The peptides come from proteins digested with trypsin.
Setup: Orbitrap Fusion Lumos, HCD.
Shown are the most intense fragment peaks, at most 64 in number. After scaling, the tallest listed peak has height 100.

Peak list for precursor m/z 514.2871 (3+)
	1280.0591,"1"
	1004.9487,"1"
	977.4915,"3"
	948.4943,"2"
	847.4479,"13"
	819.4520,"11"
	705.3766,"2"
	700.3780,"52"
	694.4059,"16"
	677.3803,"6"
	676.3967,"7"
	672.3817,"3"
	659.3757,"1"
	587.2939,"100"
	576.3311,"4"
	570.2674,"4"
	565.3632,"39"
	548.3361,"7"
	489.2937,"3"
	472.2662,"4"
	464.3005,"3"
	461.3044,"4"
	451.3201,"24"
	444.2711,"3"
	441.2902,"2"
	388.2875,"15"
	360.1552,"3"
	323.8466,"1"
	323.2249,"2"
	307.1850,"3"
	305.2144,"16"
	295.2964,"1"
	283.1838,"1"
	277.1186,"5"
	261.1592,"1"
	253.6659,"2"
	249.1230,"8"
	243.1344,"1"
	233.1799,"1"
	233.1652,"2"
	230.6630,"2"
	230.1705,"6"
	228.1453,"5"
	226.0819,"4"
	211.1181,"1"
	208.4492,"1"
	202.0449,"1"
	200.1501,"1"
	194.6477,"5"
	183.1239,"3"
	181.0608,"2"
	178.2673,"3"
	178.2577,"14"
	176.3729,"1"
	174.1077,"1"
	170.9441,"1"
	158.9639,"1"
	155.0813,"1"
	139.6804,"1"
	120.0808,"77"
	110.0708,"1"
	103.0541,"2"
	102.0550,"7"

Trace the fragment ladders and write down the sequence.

A precursor at m/z 514.2871 with charge 3+ means a neutral mass of 1539.839 Da.

y series | from C-terminus | start H2O + H+ (19.018):
y1 451.3201: +432.3023 = K(+304.21)
y2 565.3632: +114.0431 = N
y3 694.4059: +129.0427 = E
Last y ion to MH+: 846.44 = a gap of unknown composition

Take a proton (1.007) as the start and read the b series from the N-terminus:
b2 228.1453: +227.1380 = perhaps A + R, or L/I + N, or Q + V (order unknown)
b4 472.2662: +244.1209 = perhaps F + P, or L/I + M (order unknown)
b5 587.2939: +115.0277 = D
b6 700.3780: +113.0841 = L/I
b7 847.4479: +147.0699 = F
Subtract the last b ion from the whole peptide (MH+, less water): 675.39 = a gap of unknown composition

These steps get as far as (227.1380 Da)(244.1209 Da)DLFENK[TMTpro], leaving the gaps open. L is written for L/I.

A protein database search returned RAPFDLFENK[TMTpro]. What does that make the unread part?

RA accounts for the 227.1380 gap (calc. 227.138).
PF accounts for the 244.1209 gap (calc. 244.121).
Calculated mass 1539.837 Da; observed 1539.839 Da.

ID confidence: secure
Annotation: 451.3201 -> y1; 565.3632 -> y2; 283.1838 -> y2 2+; 694.4059 -> y3; 228.1453 -> b2; 472.2662 -> b4; 587.2939 -> b5; 700.3780 -> b6; 847.4479 -> b7; 548.3361 -> y2-NH3; 676.3967 -> y3-H2O; 677.3803 -> y3-NH3; 211.1181 -> b2-NH3; 307.1850 -> b3-H2O; 570.2674 -> b5-NH3; 200.1501 -> a2; 444.2711 -> a4; 672.3817 -> a6; 819.4520 -> a7; 233.1652 -> internal-LF-CO; 249.1230 -> internal-FE-CO; 261.1592 -> internal-LF; 277.1186 -> internal-FE; 360.1552 -> internal-PFD; 102.0550 -> immonium E; 120.0808 -> immonium F; 305.2144 -> whole tag